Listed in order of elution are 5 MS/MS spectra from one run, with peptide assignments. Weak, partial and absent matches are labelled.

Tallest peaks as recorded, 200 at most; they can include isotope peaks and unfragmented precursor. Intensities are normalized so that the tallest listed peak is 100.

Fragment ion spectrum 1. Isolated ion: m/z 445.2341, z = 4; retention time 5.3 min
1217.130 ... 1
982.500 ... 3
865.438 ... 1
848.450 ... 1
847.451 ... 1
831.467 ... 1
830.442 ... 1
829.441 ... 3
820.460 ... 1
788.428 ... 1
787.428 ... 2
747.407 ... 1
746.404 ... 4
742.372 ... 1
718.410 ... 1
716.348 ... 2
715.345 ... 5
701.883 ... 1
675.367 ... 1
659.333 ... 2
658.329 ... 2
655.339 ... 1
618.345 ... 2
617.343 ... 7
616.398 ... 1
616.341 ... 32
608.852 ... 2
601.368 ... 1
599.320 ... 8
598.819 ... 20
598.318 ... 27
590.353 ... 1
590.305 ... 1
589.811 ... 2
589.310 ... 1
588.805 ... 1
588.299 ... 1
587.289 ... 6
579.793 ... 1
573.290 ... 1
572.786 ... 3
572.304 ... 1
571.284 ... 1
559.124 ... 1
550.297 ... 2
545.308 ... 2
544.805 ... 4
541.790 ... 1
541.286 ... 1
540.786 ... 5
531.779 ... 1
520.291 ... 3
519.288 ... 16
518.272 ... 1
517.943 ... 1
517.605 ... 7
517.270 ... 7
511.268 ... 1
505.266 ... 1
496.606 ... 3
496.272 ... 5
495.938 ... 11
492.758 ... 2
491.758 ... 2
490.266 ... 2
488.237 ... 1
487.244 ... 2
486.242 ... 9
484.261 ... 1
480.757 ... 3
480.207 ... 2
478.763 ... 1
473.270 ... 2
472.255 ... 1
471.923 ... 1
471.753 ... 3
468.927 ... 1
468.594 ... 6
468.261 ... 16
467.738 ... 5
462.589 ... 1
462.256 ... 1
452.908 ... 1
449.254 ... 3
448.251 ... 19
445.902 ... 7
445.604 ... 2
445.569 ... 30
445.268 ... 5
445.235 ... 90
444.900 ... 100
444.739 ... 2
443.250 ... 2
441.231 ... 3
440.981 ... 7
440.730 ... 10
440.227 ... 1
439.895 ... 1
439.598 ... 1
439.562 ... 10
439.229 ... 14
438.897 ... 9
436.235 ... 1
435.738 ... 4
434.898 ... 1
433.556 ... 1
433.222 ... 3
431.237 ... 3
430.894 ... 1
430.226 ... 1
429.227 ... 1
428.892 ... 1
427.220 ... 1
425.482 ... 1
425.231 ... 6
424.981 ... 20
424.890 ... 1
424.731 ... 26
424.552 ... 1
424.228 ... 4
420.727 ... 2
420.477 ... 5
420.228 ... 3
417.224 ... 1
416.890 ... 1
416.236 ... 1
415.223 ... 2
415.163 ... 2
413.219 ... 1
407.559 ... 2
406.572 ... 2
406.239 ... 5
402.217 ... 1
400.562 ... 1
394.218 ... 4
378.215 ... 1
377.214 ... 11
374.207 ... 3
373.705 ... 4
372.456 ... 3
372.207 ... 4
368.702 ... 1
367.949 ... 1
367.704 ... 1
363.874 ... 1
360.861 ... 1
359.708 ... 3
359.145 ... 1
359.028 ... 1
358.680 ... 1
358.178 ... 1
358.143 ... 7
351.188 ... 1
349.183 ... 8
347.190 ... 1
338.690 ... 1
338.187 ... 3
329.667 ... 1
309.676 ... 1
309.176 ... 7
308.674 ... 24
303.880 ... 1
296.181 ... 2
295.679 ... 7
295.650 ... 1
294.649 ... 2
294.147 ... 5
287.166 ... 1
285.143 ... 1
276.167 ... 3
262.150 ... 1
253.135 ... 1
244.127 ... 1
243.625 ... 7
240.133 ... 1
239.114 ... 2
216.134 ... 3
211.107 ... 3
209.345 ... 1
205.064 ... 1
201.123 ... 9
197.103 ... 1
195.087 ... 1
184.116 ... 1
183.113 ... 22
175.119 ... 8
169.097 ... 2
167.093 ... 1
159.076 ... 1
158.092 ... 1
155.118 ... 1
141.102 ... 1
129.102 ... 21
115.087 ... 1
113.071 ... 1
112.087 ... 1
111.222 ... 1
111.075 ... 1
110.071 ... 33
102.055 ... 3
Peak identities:
- 175.12: y1 +R
- 276.17: y2 +T
- 377.21: y3 +T
- 448.25: y4 +A
- 519.29: y5 +A
- 616.34: y6 +P
- 308.67: y6(2+)
- 831.47: y8 +SK
- 416.24: y8(2+)
- 480.76: y9(2+) +E
- 544.81: y10(2+) +K
- 608.85: y11(2+) +K
- 406.24: y11(3+)
- 701.88: y13(2+) +GE
- 468.26: y13(3+)
- 517.27: y14(3+) +M(ox)
- 550.30: y15(3+) +V
- 158.09: y1-NH3
- 471.75: y9-H2O(2+)
- 211.11: b2-H2O
- 358.14: b3-H2O
- 415.16: b4-H2O
- 572.79: b10-H2O(2+)
- 102.06: a1
- 201.12: a2
- 440.73: p-H2O(4+)
- 440.98: p-NH3(4+)
- 445.24: p(4+)
- 240.13: int PAA
- 244.13: int AAT
- 473.27: int KKES
- 112.09: imm(R-NH3)
- 309.18: y6(2+) isotope
- 309.68: y6(2+) 2nd isotope
- 378.22: y3 isotope
- 406.57: y11(3+) isotope
- 441.23: p-NH3(4+) isotope
- 449.25: y4 isotope
- 468.59: y13(3+) isotope
- 468.93: y13(3+) 2nd isotope
- 472.26: y9-H2O(2+) isotope
- 517.61: y14(3+) isotope
- 517.94: y14(3+) 2nd isotope
- 520.29: y5 isotope
- 545.31: y10(2+) isotope
- 573.29: b10-H2O(2+) isotope
- 617.34: y6 isotope
- 618.35: y6 2nd isotope
Proposed peptide: EVM(ox)GEKKESKPAATTR - 0.99

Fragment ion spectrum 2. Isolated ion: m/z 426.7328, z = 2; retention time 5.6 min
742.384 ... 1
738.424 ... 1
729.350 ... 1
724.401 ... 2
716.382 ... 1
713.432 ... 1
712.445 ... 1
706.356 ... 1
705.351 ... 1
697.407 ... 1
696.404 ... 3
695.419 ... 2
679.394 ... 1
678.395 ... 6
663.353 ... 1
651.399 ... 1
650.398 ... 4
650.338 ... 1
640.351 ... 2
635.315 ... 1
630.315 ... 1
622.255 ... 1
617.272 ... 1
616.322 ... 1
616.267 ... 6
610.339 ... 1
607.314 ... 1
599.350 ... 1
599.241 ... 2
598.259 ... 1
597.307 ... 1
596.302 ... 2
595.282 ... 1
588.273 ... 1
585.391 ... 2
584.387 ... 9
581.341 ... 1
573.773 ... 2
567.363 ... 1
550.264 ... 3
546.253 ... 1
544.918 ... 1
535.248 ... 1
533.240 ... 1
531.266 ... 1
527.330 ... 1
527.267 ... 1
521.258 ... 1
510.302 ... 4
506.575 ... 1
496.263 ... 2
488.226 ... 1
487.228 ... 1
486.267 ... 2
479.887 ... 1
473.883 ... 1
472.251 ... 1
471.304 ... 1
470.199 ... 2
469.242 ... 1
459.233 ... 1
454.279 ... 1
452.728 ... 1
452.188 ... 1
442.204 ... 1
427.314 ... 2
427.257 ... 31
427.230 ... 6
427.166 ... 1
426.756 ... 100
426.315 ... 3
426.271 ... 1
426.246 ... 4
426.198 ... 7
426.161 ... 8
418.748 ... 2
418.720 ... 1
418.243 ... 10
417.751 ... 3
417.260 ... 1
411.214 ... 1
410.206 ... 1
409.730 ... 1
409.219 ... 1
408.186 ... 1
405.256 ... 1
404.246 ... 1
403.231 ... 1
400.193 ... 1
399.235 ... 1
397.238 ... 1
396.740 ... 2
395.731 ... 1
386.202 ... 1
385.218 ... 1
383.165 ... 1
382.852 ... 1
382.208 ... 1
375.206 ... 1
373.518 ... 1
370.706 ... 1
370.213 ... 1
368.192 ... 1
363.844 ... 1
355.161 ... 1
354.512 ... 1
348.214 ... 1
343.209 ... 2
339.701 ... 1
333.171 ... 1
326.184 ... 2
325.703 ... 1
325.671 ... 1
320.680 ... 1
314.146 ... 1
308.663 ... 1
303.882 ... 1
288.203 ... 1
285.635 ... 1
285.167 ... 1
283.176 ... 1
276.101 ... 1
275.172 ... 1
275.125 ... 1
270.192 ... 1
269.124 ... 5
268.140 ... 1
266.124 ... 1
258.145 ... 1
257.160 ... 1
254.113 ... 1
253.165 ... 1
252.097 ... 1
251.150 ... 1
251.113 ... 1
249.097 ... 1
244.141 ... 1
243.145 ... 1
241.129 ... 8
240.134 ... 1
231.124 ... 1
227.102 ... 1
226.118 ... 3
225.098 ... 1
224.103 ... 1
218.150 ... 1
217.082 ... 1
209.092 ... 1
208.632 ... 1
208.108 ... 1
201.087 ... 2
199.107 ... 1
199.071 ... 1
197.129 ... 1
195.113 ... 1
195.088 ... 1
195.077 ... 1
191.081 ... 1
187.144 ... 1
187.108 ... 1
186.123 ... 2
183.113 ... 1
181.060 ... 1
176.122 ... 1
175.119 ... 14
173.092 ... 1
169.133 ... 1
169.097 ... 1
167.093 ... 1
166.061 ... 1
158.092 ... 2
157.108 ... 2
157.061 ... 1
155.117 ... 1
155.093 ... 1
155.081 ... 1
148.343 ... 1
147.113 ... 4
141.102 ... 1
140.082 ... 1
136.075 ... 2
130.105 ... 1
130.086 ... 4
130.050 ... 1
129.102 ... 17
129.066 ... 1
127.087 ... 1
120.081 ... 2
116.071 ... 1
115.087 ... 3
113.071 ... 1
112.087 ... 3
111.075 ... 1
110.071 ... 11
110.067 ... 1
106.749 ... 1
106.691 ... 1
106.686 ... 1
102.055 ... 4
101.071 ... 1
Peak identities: no assignments
Proposed peptide: no confident match

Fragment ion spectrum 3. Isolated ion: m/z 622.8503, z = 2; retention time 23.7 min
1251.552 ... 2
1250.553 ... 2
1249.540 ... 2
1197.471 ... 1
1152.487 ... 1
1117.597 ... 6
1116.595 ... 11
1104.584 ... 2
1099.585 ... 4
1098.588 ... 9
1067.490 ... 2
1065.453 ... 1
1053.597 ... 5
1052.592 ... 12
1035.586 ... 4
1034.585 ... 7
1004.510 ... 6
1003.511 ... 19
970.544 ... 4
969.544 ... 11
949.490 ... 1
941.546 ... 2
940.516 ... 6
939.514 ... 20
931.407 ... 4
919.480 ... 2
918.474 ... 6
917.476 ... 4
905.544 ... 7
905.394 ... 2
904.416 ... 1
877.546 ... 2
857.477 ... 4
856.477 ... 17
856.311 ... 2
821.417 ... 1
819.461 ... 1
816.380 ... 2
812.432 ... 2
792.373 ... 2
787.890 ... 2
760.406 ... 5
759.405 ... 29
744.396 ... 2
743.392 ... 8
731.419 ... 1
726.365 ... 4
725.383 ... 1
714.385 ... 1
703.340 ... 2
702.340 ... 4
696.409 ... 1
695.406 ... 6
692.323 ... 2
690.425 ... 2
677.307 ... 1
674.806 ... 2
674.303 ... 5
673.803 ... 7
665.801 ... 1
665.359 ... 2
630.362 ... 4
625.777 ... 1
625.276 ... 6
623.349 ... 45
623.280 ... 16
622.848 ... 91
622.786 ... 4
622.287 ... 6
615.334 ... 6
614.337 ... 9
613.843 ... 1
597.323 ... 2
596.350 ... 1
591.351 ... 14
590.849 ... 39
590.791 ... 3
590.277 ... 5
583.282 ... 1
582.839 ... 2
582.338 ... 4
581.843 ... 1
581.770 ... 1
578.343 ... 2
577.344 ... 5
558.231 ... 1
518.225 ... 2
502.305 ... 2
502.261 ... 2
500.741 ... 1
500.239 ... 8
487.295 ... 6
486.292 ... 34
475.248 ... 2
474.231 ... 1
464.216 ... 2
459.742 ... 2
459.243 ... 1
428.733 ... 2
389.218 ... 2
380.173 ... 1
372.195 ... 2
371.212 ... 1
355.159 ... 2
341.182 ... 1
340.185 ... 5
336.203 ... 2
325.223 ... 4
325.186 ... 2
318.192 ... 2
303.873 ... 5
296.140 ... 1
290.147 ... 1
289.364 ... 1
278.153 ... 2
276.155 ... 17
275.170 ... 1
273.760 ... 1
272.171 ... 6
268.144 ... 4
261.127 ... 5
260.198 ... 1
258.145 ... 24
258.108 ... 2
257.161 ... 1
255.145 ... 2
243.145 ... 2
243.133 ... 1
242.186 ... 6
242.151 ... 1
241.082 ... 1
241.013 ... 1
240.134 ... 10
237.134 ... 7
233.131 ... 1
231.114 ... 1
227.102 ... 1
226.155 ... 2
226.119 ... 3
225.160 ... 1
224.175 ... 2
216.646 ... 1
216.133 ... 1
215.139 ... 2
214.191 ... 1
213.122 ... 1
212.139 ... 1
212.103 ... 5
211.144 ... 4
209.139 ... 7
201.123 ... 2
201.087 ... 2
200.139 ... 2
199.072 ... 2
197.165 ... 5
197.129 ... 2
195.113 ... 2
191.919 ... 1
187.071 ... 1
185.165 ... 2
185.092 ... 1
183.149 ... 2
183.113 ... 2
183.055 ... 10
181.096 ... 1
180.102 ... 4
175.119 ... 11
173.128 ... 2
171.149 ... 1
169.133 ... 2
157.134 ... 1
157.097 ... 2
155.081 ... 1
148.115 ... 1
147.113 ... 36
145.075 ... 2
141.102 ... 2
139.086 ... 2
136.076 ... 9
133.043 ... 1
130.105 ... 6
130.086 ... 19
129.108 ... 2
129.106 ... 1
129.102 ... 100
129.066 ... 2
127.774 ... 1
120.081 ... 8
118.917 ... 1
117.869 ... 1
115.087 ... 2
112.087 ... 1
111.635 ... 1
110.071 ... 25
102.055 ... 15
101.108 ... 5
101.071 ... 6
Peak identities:
- 147.11: y1 +K
- 276.16: y2 +E
- 486.29: y4 +PL
- 743.39: y6 +QE
- 856.48: y7 +L
- 1003.51: y8 +M(ox)
- 502.26: y8(2+)
- 1116.60: y9 +L
- 242.19: b2 +KL
- 389.22: b3 +M(ox)
- 502.31: b4 +L
- 630.36: b5 +Q
- 759.41: b6 +E
- 428.73: b7(2+) +P
- 969.54: b8 +L
- 1098.59: b9 +E
- 129.10: y1-H2O
- 130.09: y1-NH3
- 258.15: y2-H2O
- 597.32: y5-H2O
- 725.38: y6-H2O
- 726.37: y6-NH3
- 939.51: y8-CH4SO
- 1052.59: y9-CH4SO
- 224.18: b2-H2O
- 225.16: b2-NH3
- 325.22: b3-CH4SO
- 371.21: b3-H2O
- 695.41: b6-CH4SO
- 905.54: b8-CH4SO
- 1034.59: b9-CH4SO
- 101.11: a1
- 214.19: a2
- 941.55: a8
- 590.85: p-CH4SO(2+)
- 613.84: p-H2O(2+)
- 614.34: p-NH3(2+)
- 622.85: p(2+)
- 340.19: int EPL
- 355.16: int QEP
- 518.23: int M(ox)LQE
- 101.07: imm(Q)
- 102.06: imm(E)
- 148.12: y1 isotope
- 487.30: y4 isotope
- 591.35: p-CH4SO(2+) isotope
- 623.35: p(2+) isotope
- 696.41: b6-CH4SO isotope
- 744.40: y6 isotope
- 760.41: b6 isotope
- 857.48: y7 isotope
- 940.52: y8-CH4SO isotope
- 970.54: b8 isotope
- 1004.51: y8 isotope
- 1035.59: b9-CH4SO isotope
- 1053.60: y9-CH4SO isotope
- 1099.59: b9 isotope
- 1117.60: y9 isotope
Proposed peptide: KLM(ox)LQEPLEK - 0.99

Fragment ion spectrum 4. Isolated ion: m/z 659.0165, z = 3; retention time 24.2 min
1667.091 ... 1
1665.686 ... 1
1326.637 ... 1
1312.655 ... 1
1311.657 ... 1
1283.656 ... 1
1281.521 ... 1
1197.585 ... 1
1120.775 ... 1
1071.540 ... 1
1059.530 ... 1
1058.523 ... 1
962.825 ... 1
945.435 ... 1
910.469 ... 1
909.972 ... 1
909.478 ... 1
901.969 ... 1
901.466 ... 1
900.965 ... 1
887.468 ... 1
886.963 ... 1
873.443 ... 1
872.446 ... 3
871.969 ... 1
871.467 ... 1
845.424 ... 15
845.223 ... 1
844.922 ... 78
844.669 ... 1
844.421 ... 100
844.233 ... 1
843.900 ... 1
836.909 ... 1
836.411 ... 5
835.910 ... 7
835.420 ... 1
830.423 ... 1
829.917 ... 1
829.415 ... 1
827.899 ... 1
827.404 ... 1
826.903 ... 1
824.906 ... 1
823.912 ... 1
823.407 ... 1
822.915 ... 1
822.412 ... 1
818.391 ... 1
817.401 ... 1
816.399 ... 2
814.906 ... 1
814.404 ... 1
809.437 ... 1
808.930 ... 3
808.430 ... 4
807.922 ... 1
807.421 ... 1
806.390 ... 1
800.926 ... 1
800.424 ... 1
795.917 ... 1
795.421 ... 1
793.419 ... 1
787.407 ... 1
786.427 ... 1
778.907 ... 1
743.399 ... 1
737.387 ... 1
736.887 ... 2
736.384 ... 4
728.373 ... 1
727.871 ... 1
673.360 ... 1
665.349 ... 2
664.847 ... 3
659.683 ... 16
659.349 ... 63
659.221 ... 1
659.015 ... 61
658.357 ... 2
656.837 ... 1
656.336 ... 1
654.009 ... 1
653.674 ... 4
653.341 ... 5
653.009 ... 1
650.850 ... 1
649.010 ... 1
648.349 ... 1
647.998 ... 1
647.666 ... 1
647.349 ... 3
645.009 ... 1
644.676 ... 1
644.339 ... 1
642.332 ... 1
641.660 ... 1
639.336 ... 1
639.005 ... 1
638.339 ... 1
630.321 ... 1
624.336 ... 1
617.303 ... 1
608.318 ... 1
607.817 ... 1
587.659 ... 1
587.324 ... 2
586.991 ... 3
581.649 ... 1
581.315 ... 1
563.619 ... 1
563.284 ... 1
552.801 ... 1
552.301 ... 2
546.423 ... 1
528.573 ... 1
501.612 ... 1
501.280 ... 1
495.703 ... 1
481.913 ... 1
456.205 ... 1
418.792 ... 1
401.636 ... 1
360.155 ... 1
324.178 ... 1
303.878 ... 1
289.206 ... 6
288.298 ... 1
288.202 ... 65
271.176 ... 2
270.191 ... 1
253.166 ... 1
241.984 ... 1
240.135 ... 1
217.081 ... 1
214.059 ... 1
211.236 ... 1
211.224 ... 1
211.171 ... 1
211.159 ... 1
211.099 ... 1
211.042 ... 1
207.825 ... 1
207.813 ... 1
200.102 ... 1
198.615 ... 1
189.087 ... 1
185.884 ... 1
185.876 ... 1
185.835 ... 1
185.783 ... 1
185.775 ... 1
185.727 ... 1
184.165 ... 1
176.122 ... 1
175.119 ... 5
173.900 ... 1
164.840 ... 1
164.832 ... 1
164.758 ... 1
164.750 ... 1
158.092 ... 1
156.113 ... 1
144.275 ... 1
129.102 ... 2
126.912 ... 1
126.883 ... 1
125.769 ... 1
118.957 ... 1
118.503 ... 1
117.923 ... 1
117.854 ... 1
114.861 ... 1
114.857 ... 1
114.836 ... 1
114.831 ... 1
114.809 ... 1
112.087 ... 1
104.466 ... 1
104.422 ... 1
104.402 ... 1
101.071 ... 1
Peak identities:
- 175.12: y1 +R
- 288.20: y2 +I
- 647.35: y5 +PFD
- 324.18: y5(2+)
- 552.30: y9(2+)
- 673.36: y11(2+) +LE
- 586.99: y14(3+) +KER
- 217.08: b2 +SE
- 630.32: b5 +KER
- 743.40: b6 +L
- 872.45: b7 +E
- 1071.54: b9 +AQ
- 664.85: b11(2+) +TR
- 844.42: b14(2+) +PFD
- 900.97: b15(2+) +I
- 158.09: y1-NH3
- 270.19: y2-H2O
- 271.18: y2-NH3
- 786.43: y6-NH3
- 887.47: y7-NH3
- 607.82: y10-H2O(2+)
- 807.42: y13-NH3(2+)
- 871.47: y14-NH3(2+)
- 456.21: b4-H2O
- 1311.66: b11-NH3
- 656.34: b11-NH3(2+)
- 835.42: b14-H2O(2+)
- 835.91: b14-NH3(2+)
- 189.09: a2
- 653.01: p-H2O(3+)
- 653.34: p-NH3(3+)
- 659.02: p(3+)
- 200.10: int AQ
- 360.16: int PFD
- 101.07: imm(Q)
- 112.09: imm(R-NH3)
- 176.12: y1 isotope
- 289.21: y2 isotope
- 552.80: y9(2+) isotope
- 587.32: y14(3+) isotope
- 587.66: y14(3+) 2nd isotope
- 608.32: y10-H2O(2+) isotope
- 648.35: y5 isotope
- 653.67: p-NH3(3+) isotope
- 654.01: p-NH3(3+) 2nd isotope
- 656.84: b11-NH3(2+) isotope
- 659.35: p(3+) isotope
- 659.68: p(3+) 2nd isotope
- 665.35: b11(2+) isotope
- 807.92: y13-NH3(2+) isotope
- 836.41: b14-NH3(2+) isotope
- 836.91: b14-NH3(2+) 2nd isotope
- 844.92: b14(2+) isotope
- 845.42: b14(2+) 2nd isotope
- 871.97: y14-NH3(2+) isotope
- 873.44: b7 isotope
- 901.47: b15(2+) isotope
- 901.97: b15(2+) 2nd isotope
Proposed peptide: SEKERLEAQTRPFDIR - 0.90

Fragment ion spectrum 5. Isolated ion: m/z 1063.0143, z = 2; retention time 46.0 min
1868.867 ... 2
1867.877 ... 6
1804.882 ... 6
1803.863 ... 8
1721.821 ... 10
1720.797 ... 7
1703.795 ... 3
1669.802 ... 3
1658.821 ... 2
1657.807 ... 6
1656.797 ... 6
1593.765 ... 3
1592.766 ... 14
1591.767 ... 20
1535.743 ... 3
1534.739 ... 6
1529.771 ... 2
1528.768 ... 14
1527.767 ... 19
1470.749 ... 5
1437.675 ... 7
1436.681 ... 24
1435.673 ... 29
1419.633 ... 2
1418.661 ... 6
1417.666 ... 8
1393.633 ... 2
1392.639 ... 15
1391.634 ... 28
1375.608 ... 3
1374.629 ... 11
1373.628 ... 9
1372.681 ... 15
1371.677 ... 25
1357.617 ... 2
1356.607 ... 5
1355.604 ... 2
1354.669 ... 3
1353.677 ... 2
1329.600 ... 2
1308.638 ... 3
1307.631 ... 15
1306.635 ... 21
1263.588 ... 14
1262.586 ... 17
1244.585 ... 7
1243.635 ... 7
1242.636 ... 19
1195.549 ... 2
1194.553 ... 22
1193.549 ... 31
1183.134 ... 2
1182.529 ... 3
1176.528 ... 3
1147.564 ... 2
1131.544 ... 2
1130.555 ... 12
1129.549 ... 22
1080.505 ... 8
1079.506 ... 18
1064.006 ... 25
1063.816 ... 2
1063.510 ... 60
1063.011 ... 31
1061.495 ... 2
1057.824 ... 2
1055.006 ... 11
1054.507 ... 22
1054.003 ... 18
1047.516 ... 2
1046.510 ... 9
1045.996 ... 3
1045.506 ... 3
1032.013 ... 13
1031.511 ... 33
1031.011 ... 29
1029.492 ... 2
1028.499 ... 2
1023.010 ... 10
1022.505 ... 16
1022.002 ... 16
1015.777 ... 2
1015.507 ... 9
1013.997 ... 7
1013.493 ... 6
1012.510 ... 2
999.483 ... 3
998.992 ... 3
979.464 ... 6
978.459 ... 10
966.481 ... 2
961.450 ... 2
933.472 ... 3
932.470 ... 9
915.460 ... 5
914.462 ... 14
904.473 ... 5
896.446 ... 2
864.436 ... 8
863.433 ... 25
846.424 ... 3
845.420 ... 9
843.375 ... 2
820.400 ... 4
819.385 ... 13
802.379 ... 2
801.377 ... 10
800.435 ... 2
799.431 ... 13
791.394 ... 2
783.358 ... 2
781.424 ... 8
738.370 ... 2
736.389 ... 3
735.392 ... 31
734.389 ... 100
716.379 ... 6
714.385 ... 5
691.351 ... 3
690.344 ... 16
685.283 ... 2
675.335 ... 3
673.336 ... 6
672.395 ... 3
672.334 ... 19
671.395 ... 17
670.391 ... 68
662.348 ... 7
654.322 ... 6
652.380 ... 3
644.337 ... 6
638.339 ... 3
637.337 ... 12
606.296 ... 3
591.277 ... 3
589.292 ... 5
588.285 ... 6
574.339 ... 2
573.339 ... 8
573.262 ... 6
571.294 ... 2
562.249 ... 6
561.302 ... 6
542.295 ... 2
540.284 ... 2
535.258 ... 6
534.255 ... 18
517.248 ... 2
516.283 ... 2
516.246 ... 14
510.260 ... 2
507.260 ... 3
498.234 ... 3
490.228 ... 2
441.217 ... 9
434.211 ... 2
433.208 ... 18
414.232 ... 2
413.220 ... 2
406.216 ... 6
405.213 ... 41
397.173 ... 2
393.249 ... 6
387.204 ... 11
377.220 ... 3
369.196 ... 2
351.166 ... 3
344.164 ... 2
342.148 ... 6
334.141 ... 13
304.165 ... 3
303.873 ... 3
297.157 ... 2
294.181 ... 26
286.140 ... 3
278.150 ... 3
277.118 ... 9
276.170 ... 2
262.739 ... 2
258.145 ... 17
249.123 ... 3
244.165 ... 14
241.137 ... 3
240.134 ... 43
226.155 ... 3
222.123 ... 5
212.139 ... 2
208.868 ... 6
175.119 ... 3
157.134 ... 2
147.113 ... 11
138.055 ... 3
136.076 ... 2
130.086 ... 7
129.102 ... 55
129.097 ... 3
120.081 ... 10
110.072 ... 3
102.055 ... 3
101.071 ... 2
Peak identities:
- 147.11: y1 +K
- 294.18: y2 +F
- 393.25: y3 +V
- 540.28: y4 +M(ox)
- 637.34: y5 +P
- 734.39: y6 +P
- 863.43: y7 +E
- 978.46: y8 +D
- 1079.51: y9 +T
- 1193.55: y10 +N
- 1306.64: y11 +L
- 1435.67: y12 +E
- 1534.74: y13 +V
- 1591.77: y14 +G
- 1720.80: y15 +E
- 1867.88: y16 +F
- 258.15: b2 +EK
- 405.21: b3 +F
- 534.26: b4 +E
- 591.28: b5 +G
- 690.34: b6 +V
- 819.39: b7 +E
- 932.47: b8 +L
- 1046.51: b9 +N
- 1147.56: b10 +T
- 1262.59: b11 +D
- 1391.63: b12 +E
- 129.10: y1-H2O
- 130.09: y1-NH3
- 276.17: y2-H2O
- 573.34: y5-CH4SO
- 670.39: y6-CH4SO
- 799.43: y7-CH4SO
- 845.42: y7-H2O
- 1015.51: y9-CH4SO
- 1176.53: y10-NH3
- 1242.64: y11-CH4SO
- 1371.68: y12-CH4SO
- 1417.67: y12-H2O
- 1470.75: y13-CH4SO
- 1527.77: y14-CH4SO
- 1703.80: y15-NH3
- 240.13: b2-H2O
- 387.20: b3-H2O
- 516.25: b4-H2O
- 573.26: b5-H2O
- 672.33: b6-H2O
- 801.38: b7-H2O
- 914.46: b8-H2O
- 1028.50: b9-H2O
- 1129.55: b10-H2O
- 1244.59: b11-H2O
- 1373.63: b12-H2O
- 102.06: a1
- 377.22: a3
- 662.35: a6
- 791.39: a7
- 904.47: a8
- 1031.01: p-CH4SO(2+)
- 1054.00: p-H2O(2+)
- 1063.01: p(2+)
- 249.12: int FE-CO
- 277.12: int FE
- 286.14: int EGV
- 334.14: int FEG
- 342.15: int PPM(ox)
- 344.16: int PM(ox)V
- 433.21: int FEGV
- 441.22: int PPM(ox)V
- 588.29: int PPM(ox)VF
- 120.08: imm(F)
- 241.14: b2-H2O isotope
- 406.22: b3 isotope
- 434.21: int FEGV isotope
- 517.25: b4-H2O isotope
- 535.26: b4 isotope
- 574.34: y5-CH4SO isotope
- 638.34: y5 isotope
- 671.40: y6-CH4SO isotope
- 672.40: y6-CH4SO 2nd isotope
- 673.34: b6-H2O isotope
- 691.35: b6 isotope
- 735.39: y6 isotope
- 736.39: y6 2nd isotope
- 800.44: y7-CH4SO isotope
- 802.38: b7-H2O isotope
- 846.42: y7-H2O isotope
- 864.44: y7 isotope
- 915.46: b8-H2O isotope
- 933.47: b8 isotope
- 979.46: y8 isotope
- 1031.51: p-CH4SO(2+) isotope
- 1032.01: p-CH4SO(2+) 2nd isotope
- 1047.52: b9 isotope
- 1054.51: p-H2O(2+) isotope
- 1055.01: p-H2O(2+) 2nd isotope
- 1063.51: p(2+) isotope
- 1064.01: p(2+) 2nd isotope
- 1080.51: y9 isotope
- 1130.56: b10-H2O isotope
- 1194.55: y10 isotope
- 1195.55: y10 2nd isotope
- 1243.64: y11-CH4SO isotope
- 1263.59: b11 isotope
- 1307.63: y11 isotope
- 1308.64: y11 2nd isotope
- 1372.68: y12-CH4SO isotope
- 1374.63: b12-H2O isotope
- 1392.64: b12 isotope
- 1393.63: b12 2nd isotope
- 1418.66: y12-H2O isotope
- 1436.68: y12 isotope
- 1437.68: y12 2nd isotope
- 1528.77: y14-CH4SO isotope
- 1529.77: y14-CH4SO 2nd isotope
- 1535.74: y13 isotope
- 1592.77: y14 isotope
- 1593.77: y14 2nd isotope
- 1868.87: y16 isotope
Proposed peptide: EKFEGVELNTDEPPM(ox)VFK - 0.99

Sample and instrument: The analysed material came from Homo sapiens. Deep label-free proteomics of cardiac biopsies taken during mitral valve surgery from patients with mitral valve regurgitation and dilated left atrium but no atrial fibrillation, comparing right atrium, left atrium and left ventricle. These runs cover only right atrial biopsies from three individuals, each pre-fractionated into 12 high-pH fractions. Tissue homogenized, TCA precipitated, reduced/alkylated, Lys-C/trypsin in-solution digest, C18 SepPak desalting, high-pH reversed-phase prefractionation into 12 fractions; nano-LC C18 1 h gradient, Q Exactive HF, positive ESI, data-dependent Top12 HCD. The sample: material: right atrium biopsy; clinical group: mitral valve regurgitation; fraction: 8. Proteins were cut into peptides with trypsin. Which fragmentation method? HCD.